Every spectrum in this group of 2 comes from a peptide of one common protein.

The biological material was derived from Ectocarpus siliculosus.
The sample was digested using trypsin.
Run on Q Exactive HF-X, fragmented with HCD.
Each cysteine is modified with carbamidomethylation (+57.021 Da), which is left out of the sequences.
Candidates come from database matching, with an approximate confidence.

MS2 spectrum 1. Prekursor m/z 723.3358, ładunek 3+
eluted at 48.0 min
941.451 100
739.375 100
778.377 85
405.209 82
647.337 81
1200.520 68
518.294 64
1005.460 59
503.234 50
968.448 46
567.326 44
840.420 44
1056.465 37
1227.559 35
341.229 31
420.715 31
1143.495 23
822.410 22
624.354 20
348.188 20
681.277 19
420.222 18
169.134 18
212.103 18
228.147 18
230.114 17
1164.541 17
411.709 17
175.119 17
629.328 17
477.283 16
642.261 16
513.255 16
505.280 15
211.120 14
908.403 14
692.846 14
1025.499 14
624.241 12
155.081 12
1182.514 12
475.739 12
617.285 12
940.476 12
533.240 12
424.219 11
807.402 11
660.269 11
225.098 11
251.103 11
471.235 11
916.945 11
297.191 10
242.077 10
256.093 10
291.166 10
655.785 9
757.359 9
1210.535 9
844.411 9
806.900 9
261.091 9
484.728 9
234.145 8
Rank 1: ARLPEGDTQGSDYMELGGGSK
Chance of being right: 99%
Ions assigned:
- y2, 234.145
- y3, 291.166
- y4, 348.188
- y5, 405.209
- y6, 518.294
- y7, 647.337
- y8, 778.377
- y10, 1056.465
- y11, 1143.495
- y12, 1200.520
- b2, 228.147
- b3, 341.229
- b5, 567.326
- b7, 739.375
- b8, 840.420
- b8^2, 420.715
- b10, 1025.499
- b10^2, 513.255
- b12, 1227.559
- y7-18, 629.328
- y12-18, 1182.514
- y13-18^2, 655.785
- b2-17, 211.120
- b8-18, 822.410
- b8-18^2, 411.709
- b9-18^2, 475.739
- b12-17, 1210.535
- int(TQ-18), 212.103
- int(TQ), 230.114
- int(ME), 261.091

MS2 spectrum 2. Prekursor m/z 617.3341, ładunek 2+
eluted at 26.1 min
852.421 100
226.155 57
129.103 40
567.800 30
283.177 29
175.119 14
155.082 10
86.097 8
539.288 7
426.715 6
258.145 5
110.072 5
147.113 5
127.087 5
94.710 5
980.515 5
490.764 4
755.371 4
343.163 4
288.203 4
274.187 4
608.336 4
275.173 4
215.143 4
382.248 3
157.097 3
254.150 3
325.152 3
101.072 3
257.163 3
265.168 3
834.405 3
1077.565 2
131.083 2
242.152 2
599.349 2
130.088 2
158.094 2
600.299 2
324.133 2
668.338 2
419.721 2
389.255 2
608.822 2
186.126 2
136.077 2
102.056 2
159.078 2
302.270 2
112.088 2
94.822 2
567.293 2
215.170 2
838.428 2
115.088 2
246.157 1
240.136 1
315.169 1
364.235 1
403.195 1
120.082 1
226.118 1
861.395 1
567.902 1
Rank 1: VGPKPSTFSGTR
Chance of being right: 99%
Ions assigned:
- y1, 175.119
- y5, 567.293
- y6, 668.338
- y7, 755.371
- y8, 852.421
- y8^2, 426.715
- y9, 980.515
- y9^2, 490.764
- y10, 1077.565
- y10^2, 539.288
- y11^2, 567.800
- b2, 157.097
- b3, 254.150
- b4, 382.248
- y1-17, 158.094
- y4-17, 403.195
- y8-18, 834.405
- b4-18, 364.235
- a2, 129.103
- a3, 226.155
- precursor-18^2, 608.336
- precursor-17^2, 608.822
- int(GP-28), 127.087
- int(GT-28), 131.083
- int(GP), 155.082
- int(GT), 159.078
- int(GPK), 283.177
- Imm-R-17, 112.088
- Imm-F, 120.082

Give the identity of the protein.
peptidylprolyl isomerase (Esi_0176_0065, D8LGT5).

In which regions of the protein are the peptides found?
ARLPEGDTQGSDYMELGGGSK (97-117), VGPKPSTFSGTR (235-246).

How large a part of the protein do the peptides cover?
12% of the protein: 33 of 283 residues.